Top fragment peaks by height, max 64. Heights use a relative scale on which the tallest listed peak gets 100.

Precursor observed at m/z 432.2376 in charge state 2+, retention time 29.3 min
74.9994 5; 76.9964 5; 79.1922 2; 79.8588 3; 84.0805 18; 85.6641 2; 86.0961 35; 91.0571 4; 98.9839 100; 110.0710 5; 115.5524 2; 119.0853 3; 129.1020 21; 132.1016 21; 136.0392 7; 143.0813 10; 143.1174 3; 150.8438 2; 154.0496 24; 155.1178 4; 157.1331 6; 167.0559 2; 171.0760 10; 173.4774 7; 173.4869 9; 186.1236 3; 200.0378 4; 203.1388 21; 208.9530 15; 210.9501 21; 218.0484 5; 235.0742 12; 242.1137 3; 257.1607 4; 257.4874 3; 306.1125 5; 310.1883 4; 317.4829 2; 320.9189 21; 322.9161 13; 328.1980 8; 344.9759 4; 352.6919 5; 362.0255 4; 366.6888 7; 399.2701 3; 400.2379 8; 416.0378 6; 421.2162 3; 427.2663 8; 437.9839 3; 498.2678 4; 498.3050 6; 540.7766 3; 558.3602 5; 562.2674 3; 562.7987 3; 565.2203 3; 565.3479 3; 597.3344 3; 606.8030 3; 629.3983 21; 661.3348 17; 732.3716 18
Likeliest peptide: SM[Oxidation]AGKAVAI
Assignment confidence: confident, 99%
Modifications: oxidation on M2
Molecular formula: C36H66N10O12S
Precursor mass error: +2.8 ppm
Protein match: Zinc finger protein 40 (HIVEP1, P15822)
Taxon: Homo sapiens
Stretches of unproven order: S1-M2, G4-A6
Assignments: 84.08 (imm(K-NH3)), 86.10 (imm(L/I)), 132.10 (y1), 171.08 (b2-CH4SO), 203.14 (y2), 235.07 (b2), 242.11 (b3-CH4SO), 257.16 (int AGK), 306.11 (b3), 328.20 (int AGKA), 366.69 (b8^2), 400.24 (precursor-CH4SO^2), 498.27 (b6-CH4SO), 558.36 (y6), 562.27 (b6), 597.33 (b7-CH4SO), 629.40 (y7), 661.33 (b7), 732.37 (b8)

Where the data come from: The origin of the sample is Homo sapiens. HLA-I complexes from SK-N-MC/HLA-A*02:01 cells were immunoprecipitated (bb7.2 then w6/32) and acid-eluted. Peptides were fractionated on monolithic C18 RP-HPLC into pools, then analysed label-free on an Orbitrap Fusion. Data were acquired on peptides that had not been treated with a protease. Instrument: Orbitrap Fusion, HCD.